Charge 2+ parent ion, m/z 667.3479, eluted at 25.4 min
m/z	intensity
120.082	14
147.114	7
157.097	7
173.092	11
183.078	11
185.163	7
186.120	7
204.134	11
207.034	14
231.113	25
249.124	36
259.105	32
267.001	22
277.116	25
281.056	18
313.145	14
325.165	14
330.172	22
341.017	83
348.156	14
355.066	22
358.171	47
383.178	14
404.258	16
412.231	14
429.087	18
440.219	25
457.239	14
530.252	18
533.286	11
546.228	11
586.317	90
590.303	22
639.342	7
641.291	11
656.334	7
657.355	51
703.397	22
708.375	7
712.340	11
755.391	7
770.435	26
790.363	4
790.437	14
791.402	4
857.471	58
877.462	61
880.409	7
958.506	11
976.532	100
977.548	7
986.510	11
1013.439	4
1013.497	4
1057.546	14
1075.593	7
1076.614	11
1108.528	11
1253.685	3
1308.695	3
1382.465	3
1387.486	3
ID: GSNVVSSIGETVGK
Match probability: 90%
PTMs: none
Formula: C55H96N16O22
Calculated mass: 1332.6885 Da
Precursor mass error: -5.4 ppm
Intensity explained: 44%
Precursor neutral mass: 1332.681 Da
Stretches of unproven order: G1-N3, T11-V12
Matched peaks: y10 976.53 | y12-H2O^2 586.32 | y9 877.46 | b4 358.17 | b3 259.11 | a3 231.11 | b5-NH3 440.22 | y6 590.30 | y7 703.40 | y4 404.26 | b5 457.24 | y8 790.44 | y2 204.13 | y5 533.29 | y10-H2O 958.51 | y1 147.11 | int. VG 157.10 | y11 1075.59 | b11-H2O 1013.50

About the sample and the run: The sample was sourced from Cicer arietinum. Experimental condition: material: seed; extract: TiO2 phosphopeptide enrichment. Cleaved with trypsin. Spectrometer: TripleTOF 6600.